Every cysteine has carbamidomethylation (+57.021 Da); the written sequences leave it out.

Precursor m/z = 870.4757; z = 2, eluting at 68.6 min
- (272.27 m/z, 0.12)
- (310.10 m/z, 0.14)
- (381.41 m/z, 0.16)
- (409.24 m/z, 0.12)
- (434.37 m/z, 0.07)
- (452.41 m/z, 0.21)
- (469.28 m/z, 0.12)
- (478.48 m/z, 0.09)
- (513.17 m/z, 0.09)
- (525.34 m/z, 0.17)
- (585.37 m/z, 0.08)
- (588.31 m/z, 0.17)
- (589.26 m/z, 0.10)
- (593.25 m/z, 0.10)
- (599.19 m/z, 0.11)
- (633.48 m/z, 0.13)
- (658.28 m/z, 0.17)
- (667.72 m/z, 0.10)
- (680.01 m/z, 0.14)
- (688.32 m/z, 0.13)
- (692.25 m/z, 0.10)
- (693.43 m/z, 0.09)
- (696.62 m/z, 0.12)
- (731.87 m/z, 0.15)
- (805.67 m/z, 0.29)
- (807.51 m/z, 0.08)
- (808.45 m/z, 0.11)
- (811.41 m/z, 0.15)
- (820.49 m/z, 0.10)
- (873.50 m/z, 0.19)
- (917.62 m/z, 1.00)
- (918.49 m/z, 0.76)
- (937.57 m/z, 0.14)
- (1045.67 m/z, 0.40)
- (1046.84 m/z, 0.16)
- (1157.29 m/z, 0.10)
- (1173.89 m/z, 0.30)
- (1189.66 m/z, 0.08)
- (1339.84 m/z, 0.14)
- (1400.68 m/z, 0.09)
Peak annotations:
272.27: y2
667.72: a6
805.67: b7-H2O
820.49: y7
917.62: y8
1045.67: y9
1046.84: y9 iso1
1173.89: y10
Likeliest peptide: LINLLQQPATSW(diox)APR - long shot
Neutral mass: 1738.937 Da

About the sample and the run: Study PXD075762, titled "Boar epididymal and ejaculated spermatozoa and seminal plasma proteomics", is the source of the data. Source species: Sus scrofa domesticus. Sample conditions: strain: Pietrain; material: epididymal spermatozoa; health: mature fertile; fraction: gel band 19; extract: SDS extraction, SDS-PAGE in-gel tryptic digest. The peptides result from digestion with trypsin. These are CID spectra acquired on LTQ Orbitrap Velos. Fragment tolerance: 0.5 m/z.